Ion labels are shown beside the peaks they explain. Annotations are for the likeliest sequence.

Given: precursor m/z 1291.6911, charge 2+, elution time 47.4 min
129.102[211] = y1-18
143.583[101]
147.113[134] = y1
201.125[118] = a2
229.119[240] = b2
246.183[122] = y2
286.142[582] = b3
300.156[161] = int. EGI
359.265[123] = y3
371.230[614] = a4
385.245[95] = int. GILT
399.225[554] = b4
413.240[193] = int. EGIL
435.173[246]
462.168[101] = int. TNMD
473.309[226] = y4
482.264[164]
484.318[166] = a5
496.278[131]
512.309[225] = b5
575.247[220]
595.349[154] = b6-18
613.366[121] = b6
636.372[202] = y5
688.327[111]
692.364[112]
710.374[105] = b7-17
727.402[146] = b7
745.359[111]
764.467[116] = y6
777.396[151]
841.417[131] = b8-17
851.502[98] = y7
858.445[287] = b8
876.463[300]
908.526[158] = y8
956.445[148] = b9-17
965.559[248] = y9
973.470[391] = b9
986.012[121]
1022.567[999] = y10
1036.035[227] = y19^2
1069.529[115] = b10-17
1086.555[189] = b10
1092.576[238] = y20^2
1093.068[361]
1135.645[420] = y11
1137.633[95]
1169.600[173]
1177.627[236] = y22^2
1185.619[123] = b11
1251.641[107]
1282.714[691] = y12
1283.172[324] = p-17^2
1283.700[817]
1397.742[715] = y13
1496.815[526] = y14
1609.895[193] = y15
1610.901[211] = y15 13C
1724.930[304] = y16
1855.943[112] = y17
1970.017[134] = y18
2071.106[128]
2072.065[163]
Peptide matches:
1. VEGILTNMDIVDFLGGGSKYNLVK: 0.99
Formula: C116H188N28O36S | Calculated monoisotopic mass: 2581.3462 Da | Precursor mass error: +8.3 ppm | Share of listed intensity explained: 77% | Species: Methanococcus maripaludis | Measured neutral mass: 2581.368 Da

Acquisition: The study's record names Nitratidesulfovibrio vulgaris str. Hildenborough and Methanococcus maripaludis S2. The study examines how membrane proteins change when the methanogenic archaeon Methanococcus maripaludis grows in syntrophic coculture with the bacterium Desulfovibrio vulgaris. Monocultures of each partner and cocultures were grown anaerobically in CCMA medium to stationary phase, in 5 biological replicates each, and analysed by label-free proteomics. The sample: treatment: monoculture; material: whole cells; medium: CCMA medium, anaerobic, 37 °C; time: stationary phase. enzyme=trypsin. These are HCD spectra acquired on Orbitrap Exploris 480.